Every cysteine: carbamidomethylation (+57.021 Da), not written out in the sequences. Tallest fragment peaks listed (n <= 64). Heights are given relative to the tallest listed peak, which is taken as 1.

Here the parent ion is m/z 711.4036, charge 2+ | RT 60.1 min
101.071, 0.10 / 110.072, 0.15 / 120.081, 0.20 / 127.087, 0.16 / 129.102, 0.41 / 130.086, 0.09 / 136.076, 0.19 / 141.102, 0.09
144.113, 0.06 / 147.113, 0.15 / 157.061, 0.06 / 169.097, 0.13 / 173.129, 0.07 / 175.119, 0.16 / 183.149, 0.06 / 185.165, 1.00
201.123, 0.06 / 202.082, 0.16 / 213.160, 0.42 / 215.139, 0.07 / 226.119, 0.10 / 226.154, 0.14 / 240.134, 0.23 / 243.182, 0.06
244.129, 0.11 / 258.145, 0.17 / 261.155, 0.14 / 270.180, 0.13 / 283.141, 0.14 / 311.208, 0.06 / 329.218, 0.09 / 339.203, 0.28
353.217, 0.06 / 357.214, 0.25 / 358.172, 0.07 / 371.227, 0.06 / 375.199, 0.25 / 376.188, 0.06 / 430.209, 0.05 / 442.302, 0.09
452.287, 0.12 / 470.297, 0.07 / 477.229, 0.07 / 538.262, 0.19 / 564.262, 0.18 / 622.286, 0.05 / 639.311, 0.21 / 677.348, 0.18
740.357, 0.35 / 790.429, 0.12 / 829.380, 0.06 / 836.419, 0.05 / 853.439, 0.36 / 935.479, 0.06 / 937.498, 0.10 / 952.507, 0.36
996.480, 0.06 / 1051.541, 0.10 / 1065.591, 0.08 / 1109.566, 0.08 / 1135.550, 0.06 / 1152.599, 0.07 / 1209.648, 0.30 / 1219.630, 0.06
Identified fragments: 185.17: a2, 213.16: b2, 129.10: y1-H2O, 853.44: y7, 952.51: y8, 740.36: y6, 1209.65: y11, 339.20: b4-H2O, 357.21: b4, 375.20: y3, 240.13: int(GSI-H2O), 639.31: y5, 538.26: y4, 136.08: immonium Y, 258.15: int(GSI), 147.11: y1, 261.16: y2, 270.18: b3, 452.29: b5-H2O, 244.13: y2-NH3, 329.22: a4, 130.09: y1-NH3, 442.30: a5, 1065.59: y9, 173.13: int(SI-CO), 470.30: b5, 215.14: int(LT), 358.17: y3-NH3, 935.48: y8-NH3, 201.12: int(SI), 836.42: y7-NH3, 622.29: y5-NH3
Assignment: LVGSIVLTTYNNK, probability 99%
PTMs: none
Chemical formula: C64H108N16O20
Theoretical neutral mass: 1420.7926 Da
Precursor error: +0.0 ppm
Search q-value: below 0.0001
Protein match: Piwi (DPMN_150059, A0A9D4J1P3)
Residues the ladder does not order: L1-V2

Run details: The specimen is from Dreissena polymorpha. Enzyme used for proteolysis: trypsin. MS instrument: Q Exactive.